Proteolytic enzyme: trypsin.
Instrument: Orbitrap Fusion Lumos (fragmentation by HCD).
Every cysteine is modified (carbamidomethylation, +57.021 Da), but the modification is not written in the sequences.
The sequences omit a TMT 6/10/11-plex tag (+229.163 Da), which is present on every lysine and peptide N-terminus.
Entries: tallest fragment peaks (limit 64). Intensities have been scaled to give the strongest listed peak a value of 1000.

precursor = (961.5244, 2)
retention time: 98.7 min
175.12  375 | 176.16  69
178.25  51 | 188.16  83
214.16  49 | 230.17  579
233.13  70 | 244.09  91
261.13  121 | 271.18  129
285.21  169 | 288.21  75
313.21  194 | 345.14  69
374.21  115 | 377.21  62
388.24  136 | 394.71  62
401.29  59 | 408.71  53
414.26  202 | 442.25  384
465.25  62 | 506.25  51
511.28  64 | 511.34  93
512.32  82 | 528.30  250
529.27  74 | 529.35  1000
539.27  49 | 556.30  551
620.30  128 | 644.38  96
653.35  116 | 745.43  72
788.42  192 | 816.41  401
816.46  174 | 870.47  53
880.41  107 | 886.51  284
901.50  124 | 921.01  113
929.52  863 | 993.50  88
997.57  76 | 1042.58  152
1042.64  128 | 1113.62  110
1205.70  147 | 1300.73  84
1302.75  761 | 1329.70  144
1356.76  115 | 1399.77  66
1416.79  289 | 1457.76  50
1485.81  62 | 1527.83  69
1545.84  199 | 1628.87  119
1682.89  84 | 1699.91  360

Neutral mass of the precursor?
1921.034 Da, i.e. (m/z − 1.00728) × 2.

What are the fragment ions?
529.35 y4, 929.52 prec-CH4SO^2+, 1302.75 y11, 230.17 intact tag, 556.30 b3-CH4SO, 816.41 b5-CH4SO, 442.25 b2-CH4SO, 175.12 y1, 1416.79 y12, 1545.84 y13, 816.46 y7, 1042.58 b7-CH4SO, 1205.70 y10, 1329.70 b10-CH4SO, 271.18 y2-NH3, 1042.64 y9, 620.30 b3, 653.35 b4-CH4SO, 374.21 internal-PYI, 1113.62 b8-CH4SO, 880.41 b5, 644.38 y5, 511.34 y4-H2O, 993.50 b6, 512.32 y4-NH3, 288.21 y2, 745.43 y6, 1527.83 y13-H2O, 345.14 internal-TDQ, 1399.77 y12-NH3, 377.21 b1, 401.29 y3, 506.25 b2, 1457.76 b11-CH4SO

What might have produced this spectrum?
{"M[+15.9949]ENPYILATDQIIR": "99%"}

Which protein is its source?
60 kDa chaperonin (Dhaf_0716, B8FVZ4), residues 217 to 230.

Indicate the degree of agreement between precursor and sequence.
Theory gives m/z 961.5164; the error is then +8.4 ppm.

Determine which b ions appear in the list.
b1, b2, b3, b5 and b6.

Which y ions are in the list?
y1, y2, y3, y4, y5, y6, y7, y9, y10, y11, y12 and y13.